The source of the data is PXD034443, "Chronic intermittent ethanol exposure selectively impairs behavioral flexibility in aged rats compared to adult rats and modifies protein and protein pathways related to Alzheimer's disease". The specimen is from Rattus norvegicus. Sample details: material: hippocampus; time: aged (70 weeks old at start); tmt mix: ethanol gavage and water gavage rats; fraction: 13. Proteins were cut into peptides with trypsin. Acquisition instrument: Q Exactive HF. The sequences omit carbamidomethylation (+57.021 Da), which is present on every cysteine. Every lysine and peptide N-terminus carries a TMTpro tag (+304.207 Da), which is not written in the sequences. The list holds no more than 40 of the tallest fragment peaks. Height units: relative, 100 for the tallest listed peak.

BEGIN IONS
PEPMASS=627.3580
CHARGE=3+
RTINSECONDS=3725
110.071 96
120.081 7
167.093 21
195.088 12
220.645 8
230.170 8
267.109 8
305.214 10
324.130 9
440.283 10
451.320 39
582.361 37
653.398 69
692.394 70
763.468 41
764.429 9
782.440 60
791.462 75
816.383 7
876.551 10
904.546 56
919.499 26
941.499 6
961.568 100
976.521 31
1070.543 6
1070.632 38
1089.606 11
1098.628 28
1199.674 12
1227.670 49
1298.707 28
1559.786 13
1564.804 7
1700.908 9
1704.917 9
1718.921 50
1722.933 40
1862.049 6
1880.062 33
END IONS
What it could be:
1) Q(-nh3)LYVLGHEAMK - 70%
Fragment annotation:
  110.07 immonium H
  167.09 int(GH-CO)
  195.09 int(GH)
  267.11 int(HE)
  305.21 whole tag
  324.13 int(GHE)
  451.32 y1
  582.36 y2
  653.40 y3
  692.39 b3
  763.47 a4
  764.43 y4-H2O
  782.44 y4
  791.46 b4
  876.55 a5
  904.55 b5
  919.50 y5
  961.57 b6
  976.52 y6
  1070.63 a7
  1089.61 y7
  1098.63 b7
  1199.67 a8
  1227.67 b8
  1298.71 b9
  1880.06 p